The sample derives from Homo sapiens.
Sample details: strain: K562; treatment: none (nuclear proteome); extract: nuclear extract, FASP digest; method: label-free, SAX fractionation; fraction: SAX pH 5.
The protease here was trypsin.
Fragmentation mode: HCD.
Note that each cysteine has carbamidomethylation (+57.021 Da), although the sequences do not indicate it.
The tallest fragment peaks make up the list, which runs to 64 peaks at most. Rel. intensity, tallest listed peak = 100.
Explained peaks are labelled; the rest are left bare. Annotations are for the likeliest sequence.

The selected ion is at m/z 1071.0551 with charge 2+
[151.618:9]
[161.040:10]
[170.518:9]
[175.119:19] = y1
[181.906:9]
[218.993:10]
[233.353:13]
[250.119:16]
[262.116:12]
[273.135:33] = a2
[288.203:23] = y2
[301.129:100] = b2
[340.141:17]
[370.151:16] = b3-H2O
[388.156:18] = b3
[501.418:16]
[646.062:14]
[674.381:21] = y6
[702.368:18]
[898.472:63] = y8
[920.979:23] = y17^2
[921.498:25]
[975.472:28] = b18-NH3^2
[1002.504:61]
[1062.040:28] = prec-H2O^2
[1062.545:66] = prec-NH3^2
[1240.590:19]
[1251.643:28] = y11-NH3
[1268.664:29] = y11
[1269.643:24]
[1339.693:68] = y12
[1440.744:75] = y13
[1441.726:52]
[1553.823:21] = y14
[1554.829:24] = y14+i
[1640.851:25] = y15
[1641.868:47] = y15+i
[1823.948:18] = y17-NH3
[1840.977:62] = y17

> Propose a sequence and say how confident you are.
* HYSLSLTAEQLSHSVAELR (confident, 99%)

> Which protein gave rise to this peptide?
Genetic suppressor element 1 (GSE1, Q14687), residues 1158 to 1176.

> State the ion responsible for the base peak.
Ion b2 is the peak at m/z 301.129: the first 2 residues (HY), charge 1+.

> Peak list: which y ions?
y1, y2, y6, y8, y11, y12, y13, y14, y15 and y17.

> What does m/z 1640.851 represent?
m/z 1640.851 = y15; the last 15 residues (SLTAEQLSHSVAELR), charge 1+.